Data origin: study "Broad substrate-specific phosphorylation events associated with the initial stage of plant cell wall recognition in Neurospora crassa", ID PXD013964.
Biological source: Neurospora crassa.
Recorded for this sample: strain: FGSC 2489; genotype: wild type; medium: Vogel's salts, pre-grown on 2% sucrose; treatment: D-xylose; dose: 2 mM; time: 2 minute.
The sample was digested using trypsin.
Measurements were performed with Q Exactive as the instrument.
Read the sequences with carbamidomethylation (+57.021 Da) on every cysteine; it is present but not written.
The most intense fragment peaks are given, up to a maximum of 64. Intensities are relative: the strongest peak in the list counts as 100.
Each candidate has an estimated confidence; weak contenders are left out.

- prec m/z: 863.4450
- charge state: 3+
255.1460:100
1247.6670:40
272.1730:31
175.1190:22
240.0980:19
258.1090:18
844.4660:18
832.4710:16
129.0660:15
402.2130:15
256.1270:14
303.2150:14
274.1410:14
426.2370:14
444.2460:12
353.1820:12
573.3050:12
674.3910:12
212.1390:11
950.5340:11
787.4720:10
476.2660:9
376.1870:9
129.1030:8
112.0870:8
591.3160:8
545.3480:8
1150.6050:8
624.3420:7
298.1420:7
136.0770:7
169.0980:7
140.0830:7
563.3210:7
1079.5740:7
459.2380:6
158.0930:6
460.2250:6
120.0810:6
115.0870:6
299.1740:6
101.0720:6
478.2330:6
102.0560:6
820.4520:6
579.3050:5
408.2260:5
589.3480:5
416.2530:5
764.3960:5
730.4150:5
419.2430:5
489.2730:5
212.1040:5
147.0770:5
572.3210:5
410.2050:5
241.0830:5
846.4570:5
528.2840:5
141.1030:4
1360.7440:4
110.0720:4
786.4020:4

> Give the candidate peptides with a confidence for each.
EQLGQAEDKTQLPAEYIELEKR (99%)

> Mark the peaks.
- 101.0720: imm. Q
- 102.0560: a1
- 112.0870: imm. R-NH3
- 136.0770: imm. Y
- 158.0930: y1-NH3
- 175.1190: y1
- 240.0980: b2-H2O
- 241.0830: b2-NH3
- 258.1090: b2
- 298.1420: int. PAE
- 299.1740: int. QLG
- 303.2150: y2
- 353.1820: b3-H2O
- 410.2050: b4-H2O
- 545.3480: y4
- 624.3420: y10++
- 674.3910: y5
- 787.4720: y6
- 950.5340: y7
- 1079.5740: y8
- 1150.6050: y9
- 1247.6670: y10
- 1360.7440: y11

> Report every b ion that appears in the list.
b2.

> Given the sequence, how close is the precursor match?
The mass error is +0.1 ppm, as the calculated m/z is 863.4449.